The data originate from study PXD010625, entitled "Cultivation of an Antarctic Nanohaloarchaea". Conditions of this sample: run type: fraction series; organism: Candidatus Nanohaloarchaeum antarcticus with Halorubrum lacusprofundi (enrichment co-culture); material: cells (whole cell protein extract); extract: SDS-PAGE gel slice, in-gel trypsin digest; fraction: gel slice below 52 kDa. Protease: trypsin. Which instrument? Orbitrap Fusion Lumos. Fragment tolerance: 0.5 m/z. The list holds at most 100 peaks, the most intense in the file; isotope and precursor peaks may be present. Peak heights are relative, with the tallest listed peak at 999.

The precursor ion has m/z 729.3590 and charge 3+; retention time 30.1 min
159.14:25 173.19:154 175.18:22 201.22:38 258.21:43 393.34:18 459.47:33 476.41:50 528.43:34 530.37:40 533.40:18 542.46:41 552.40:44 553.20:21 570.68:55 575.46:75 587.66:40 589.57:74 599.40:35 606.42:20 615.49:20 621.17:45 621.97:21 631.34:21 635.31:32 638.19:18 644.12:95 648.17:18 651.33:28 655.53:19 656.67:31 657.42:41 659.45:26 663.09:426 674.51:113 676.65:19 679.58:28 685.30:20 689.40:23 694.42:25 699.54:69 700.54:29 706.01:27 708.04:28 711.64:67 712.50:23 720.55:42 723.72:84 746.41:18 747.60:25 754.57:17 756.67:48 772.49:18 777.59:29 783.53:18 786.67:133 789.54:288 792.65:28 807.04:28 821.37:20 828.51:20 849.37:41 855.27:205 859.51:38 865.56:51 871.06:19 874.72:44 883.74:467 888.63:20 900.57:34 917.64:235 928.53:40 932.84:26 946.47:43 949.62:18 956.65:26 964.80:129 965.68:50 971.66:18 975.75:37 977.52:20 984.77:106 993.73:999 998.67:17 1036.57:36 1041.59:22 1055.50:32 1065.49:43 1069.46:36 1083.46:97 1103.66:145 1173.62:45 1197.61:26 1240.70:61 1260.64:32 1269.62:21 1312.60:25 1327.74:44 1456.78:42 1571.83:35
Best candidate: SIGYGHDESHWKDVVSTLR (prob. 99%)
PTMs: none
Molecular formula: C96H144N28O31
Error: -0.0 ppm
Backbone bonds with an ion: 15 of 18
Measured neutral mass: 2185.055 Da
Residues whose order the peaks leave open: S1-I2, S16-L18
Peak identities:
mz,ion
159.14,imm W
173.19,a2+
175.18,y1+
201.22,b2+
258.21,b3+
476.41,y4+
542.46,b10++
552.40,y9++
575.46,y5+
621.17,y10++
635.31,b11++
644.12,y16+++
663.09,y17+++
674.51,y6+
699.54,b12++
723.72,prec-H2O+++
786.67,y13++
789.54,y7+
855.27,y14++
859.51,b8+
883.74,y15++
900.57,y8-NH3+
917.64,y8+
946.47,b9+
964.80,y16++
984.77,y17-H2O++
993.73,y17++
1065.49,b10-H2O+
1083.46,b10+
1103.66,y9+
1240.70,y10+
1269.62,b11+
1327.74,y11+
1456.78,y12+
1571.83,y13+